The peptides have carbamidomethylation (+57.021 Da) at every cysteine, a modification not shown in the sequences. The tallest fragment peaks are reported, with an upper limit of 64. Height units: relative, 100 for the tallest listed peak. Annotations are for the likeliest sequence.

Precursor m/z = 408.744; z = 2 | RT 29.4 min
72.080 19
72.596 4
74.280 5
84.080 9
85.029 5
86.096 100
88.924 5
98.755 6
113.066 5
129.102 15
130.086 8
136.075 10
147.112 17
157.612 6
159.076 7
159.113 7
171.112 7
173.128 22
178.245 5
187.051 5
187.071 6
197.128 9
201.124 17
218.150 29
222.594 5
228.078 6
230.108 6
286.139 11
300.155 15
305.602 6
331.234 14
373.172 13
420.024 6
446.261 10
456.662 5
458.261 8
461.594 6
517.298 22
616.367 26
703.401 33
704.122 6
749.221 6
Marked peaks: 147.112 is y1 +K, 218.150 is y2 +A, 331.234 is y3 +L, 446.261 is y4 +D, 517.298 is y5 +A, 616.367 is y6 +V, 703.401 is y7 +S, 201.124 is b2 +LS, 129.102 is y1-H2O, 130.086 is y1-NH3, 173.128 is a2, 159.076 is internal AD-CO, 171.112 is internal VA, 187.071 is internal AD, 286.139 is internal VAD, 300.155 is internal ADL, 373.172 is internal SVAD, 72.080 is Imm-V, 84.080 is Imm-K-NH3, 86.096 is Imm-L/I
Putative IDs:
1) LSVADLAK 99%
Molecular formula: C36H65N9O12; Monoisotopic mass: 815.4753 Da; Backbone bonds with an ion: 7 of 7; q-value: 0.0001

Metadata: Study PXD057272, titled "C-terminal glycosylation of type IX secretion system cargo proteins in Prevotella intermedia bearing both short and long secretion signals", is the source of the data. This one is from Prevotella intermedia ATCC 25611 = DSM 20706. Proteins were digested with trypsin. Recorded on Orbitrap Fusion Lumos.